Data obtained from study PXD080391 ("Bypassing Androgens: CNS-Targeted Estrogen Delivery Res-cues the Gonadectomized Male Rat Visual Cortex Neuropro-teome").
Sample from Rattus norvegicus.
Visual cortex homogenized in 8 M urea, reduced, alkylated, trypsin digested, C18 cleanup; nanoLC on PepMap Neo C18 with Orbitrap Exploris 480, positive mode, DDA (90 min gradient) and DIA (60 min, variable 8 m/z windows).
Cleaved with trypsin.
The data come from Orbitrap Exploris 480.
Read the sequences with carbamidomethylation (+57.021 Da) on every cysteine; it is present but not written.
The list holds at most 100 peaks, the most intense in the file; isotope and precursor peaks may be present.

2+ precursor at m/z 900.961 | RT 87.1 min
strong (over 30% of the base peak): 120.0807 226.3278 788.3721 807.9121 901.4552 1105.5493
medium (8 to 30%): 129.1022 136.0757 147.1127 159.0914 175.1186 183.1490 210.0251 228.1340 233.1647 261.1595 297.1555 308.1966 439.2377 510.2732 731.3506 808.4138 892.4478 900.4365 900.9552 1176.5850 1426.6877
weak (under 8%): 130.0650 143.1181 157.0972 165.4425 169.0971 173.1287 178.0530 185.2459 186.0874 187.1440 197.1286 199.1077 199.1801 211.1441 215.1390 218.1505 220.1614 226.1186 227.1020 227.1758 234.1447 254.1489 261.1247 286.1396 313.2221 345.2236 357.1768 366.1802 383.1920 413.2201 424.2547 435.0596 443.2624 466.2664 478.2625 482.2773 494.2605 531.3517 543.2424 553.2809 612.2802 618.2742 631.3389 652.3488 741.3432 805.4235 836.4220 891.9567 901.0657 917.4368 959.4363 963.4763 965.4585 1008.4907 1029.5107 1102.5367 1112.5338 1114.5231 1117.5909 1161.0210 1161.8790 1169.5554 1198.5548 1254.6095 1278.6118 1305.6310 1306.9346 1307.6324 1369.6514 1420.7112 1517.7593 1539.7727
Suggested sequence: VSPPLMAPPCVWTFAK (99%)
Formula: C85H129N19O20S2
Cleavages seen: 11 of 15
From protein: GOLD domain-containing protein (Tmed8, A0ABK0M1P8)
Taxon: Rattus norvegicus
Precursor neutral mass: 1799.907 Da
Order not fixed by the main ion series: V1-S2, P9-V11, T13-F14
Interpreted peaks: F immonium 120.0807, y1-H2O 129.1022, y1 147.1127, W immonium 159.0914, b2-H2O 169.0971, y2 218.1505, PPL internal 308.1966, PLMA internal 413.2201, PPLM internal 439.2377, y4 466.2664, PPLMA internal 510.2732, PCVW internal 543.2424, y9²⁺ 553.2809, y5 652.3488, PPCVWT internal 741.3432, y14²⁺ 807.9121, y14²⁺ isotope 808.4138, parent-H2O²⁺ 891.9567, parent-NH3²⁺ 892.4478, y8 1008.4907, y9 1105.5493, y10 1176.5850, y11 1307.6324, y12 1420.7112, y13 1517.7593